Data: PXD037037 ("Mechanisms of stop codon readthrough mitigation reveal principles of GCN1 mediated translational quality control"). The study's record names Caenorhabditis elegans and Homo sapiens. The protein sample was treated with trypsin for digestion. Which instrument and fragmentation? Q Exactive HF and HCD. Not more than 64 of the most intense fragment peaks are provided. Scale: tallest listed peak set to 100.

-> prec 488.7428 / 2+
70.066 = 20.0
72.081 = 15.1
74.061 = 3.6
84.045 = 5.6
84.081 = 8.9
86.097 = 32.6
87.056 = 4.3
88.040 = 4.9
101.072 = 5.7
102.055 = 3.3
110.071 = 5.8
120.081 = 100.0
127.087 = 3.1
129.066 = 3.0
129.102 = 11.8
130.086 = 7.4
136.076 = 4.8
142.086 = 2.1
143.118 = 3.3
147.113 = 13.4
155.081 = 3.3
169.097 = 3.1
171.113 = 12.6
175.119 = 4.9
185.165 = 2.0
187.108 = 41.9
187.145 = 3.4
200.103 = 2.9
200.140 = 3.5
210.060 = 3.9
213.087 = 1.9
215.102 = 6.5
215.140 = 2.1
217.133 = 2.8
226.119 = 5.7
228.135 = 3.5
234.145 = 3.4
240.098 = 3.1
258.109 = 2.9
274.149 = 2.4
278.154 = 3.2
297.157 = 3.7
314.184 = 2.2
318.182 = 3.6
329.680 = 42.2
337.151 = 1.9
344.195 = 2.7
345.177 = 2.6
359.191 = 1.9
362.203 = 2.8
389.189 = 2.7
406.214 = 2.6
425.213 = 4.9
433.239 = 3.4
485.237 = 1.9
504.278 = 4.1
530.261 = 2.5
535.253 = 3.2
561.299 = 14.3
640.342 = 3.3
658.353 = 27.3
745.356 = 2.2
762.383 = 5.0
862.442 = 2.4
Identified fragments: [(187.108, "a2+"), (86.097, "imm. L/I"), (72.081, "imm. V"), (147.113, "y1+"), (129.102, "y1-H2O+"), (84.081, "imm. K-NH3"), (130.086, "y1-NH3+"), (215.102, "b2+"), (101.072, "imm. Q"), (84.045, "imm. E-H2O"), (762.383, "y6+"), (88.040, "a1+"), (87.056, "imm. N"), (102.055, "imm. E"), (535.253, "y4+"), (278.154, "y2+"), (389.189, "y3-NH3+"), (406.214, "y3+"), (745.356, "y6-NH3+"), (485.237, "int NLEQ")]
Rank 1: DVNLEQMK
How sure: 98%
Matched intensity: 35% | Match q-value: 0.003 | Protein: ATPase family AAA domain-containing protein 3 (atad-3, Q20748) | Precursor neutral mass: 975.471 Da
Likely interfering peptide: LGFPGAAQSK [z=2] - b2+ 171.113, y2+ 234.145, b3+ 318.182, y3+ 362.203, y4+ 433.239, y5+ 504.278, y6+ 561.299, y7+ 658.353, y9+ 862.442